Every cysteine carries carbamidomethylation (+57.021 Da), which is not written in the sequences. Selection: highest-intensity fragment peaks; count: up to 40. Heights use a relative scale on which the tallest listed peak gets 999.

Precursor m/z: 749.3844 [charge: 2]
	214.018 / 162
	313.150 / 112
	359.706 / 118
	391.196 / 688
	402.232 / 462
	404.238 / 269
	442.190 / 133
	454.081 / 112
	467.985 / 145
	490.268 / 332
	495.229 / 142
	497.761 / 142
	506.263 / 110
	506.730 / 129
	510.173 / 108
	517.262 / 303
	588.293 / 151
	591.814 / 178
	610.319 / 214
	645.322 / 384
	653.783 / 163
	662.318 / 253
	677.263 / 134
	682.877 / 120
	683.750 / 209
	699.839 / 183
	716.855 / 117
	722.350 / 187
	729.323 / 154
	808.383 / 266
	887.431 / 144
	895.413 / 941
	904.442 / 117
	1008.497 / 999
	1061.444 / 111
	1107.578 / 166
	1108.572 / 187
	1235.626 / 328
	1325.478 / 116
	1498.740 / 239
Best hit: VYQVISYGADPTGK (almost certain)
Mods: none | Mass error: +2.1 ppm | Matched intensity: 57% | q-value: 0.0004
Annotation:
m/z 1008.497: y(10)
m/z 895.413: y(9)
m/z 391.196: b(3)
m/z 402.232: y(4)
m/z 645.322: y(7)
m/z 490.268: b(4)
m/z 1235.626: y(12)
m/z 517.262: y(5)
m/z 808.383: y(8)
m/z 1108.572: y(11) M+1
m/z 699.839: y(13)(2+)
m/z 1107.578: y(11)
m/z 588.293: y(6)

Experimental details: Source species: Arabidopsis thaliana. Sample conditions: material: flower buds; genotype: pPCNA1-PCNA1-TagRFP expressing; treatment: pull-down with RFP-Trap; extract: formaldehyde cross-linked RFP-Trap immunoprecipitate. Digestion: trypsin. Acquisition was done on timsTOF Pro 2.